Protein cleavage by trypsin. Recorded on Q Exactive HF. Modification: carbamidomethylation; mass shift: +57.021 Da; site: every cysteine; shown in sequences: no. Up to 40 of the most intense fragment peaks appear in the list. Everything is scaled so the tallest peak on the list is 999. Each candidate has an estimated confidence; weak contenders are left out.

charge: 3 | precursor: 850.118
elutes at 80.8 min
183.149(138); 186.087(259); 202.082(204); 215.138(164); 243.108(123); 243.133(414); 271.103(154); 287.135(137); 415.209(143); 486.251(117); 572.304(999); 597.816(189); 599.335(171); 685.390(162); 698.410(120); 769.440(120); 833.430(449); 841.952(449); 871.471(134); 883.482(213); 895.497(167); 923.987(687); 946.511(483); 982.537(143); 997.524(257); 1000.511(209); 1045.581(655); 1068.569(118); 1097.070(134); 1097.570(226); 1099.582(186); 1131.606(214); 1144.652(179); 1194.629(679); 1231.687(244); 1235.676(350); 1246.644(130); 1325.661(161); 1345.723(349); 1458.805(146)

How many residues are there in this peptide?
It contains 24 residues.

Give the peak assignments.
- 415.209: y3 +HMK
- 486.251: y4 +A
- 599.335: y5 +L
- 698.410: y6 +V
- 769.440: y7 +A
- 883.482: y8 +N
- 982.537: y9 +V
- 1097.570: y10 +D
- 1194.629: y11 +P
- 597.816: y11²⁺
- 1325.661: y12 +M
- 1131.606: y21²⁺
- 186.087: b2 +AN
- 287.135: b3 +T
- 833.430: b16²⁺

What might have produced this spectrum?
ANTPILVDGKDVMPDVNAVLAHMK (0.99)